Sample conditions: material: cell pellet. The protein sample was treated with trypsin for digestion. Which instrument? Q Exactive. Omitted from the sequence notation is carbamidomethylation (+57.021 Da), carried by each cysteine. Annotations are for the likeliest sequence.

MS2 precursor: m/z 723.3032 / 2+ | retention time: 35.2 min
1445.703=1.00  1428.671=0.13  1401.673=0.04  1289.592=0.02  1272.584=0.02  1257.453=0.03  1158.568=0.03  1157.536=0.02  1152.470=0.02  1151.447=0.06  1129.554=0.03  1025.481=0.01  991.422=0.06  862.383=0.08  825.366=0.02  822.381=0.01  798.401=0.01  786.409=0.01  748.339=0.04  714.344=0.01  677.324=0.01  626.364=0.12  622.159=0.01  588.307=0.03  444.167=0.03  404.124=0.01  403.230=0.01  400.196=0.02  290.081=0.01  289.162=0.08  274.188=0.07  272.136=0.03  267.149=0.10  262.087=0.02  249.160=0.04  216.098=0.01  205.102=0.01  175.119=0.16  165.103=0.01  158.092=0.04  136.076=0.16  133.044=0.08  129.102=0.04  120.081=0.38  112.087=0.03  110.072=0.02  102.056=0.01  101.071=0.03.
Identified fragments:
| m/z | ion |
|---|---|
| 175.12 | y1 |
| 274.19 | y2 |
| 403.23 | y3 |
| 588.31 | y5 |
| 748.34 | y6 |
| 862.38 | y7 |
| 991.42 | y8 |
| 1151.45 | y9 |
| 158.09 | y1-17 |
| 267.15 | a2 |
| 404.12 | int. CEN |
| 102.06 | Imm-E |
| 112.09 | Imm-R-17 |
| 120.08 | Imm-F |
| 133.04 | Imm-C(cam) |
Potential peptides:
#1 FFCENCNAEVR (99%)
Precursor mass error: +3.8 ppm | Intensity explained: 36% | From protein: DZANK-type domain-containing protein (HMPREF9195_02298, A0AA87NQ53) | Observed mass: 1444.592 Da | Order not shown by the fragments: N7-A8